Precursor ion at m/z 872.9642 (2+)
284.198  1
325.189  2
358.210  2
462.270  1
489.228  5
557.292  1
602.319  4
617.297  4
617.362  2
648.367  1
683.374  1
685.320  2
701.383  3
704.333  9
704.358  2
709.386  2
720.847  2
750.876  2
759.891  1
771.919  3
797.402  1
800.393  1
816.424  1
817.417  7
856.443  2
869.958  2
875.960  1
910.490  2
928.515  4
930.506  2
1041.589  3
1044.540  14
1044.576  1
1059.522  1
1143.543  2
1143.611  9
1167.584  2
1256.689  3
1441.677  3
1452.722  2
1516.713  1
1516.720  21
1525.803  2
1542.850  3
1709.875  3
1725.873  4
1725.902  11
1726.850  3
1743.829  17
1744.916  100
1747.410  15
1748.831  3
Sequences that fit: {"TTTGQIVNLLSNDVNR": 0.99}
Chemical formula: C72H125N23O27; Monoisotopic mass: 1743.9115 Da; Explained intensity: 61%; Cleavages seen: 8 of 15; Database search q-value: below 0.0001; Measured neutral mass: 1743.914 Da
Annotation: [(489.228, "b5"), (602.319, "b6"), (617.297, "y5"), (683.374, "b7-H2O"), (701.383, "b7"), (704.333, "y6"), (771.919, "y14^2"), (797.402, "b8-H2O"), (800.393, "y7-NH3"), (817.417, "y7"), (910.490, "b9-H2O"), (928.515, "b9"), (930.506, "y8"), (1041.589, "b10"), (1044.540, "y9"), (1143.611, "y10"), (1256.689, "y11"), (1525.803, "y14-NH3"), (1542.850, "y14"), (1744.916, "parent")]

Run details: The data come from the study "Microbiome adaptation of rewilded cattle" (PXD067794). The sample originates from Bos taurus. Sample conditions: material: feces; setting: rewilded free-ranging herd, forest and coastal foraging; extract: microbial cell protein, in-gel tryptic digest. Proteolysis: trypsin. Mass spectrometer: timsTOF Pro.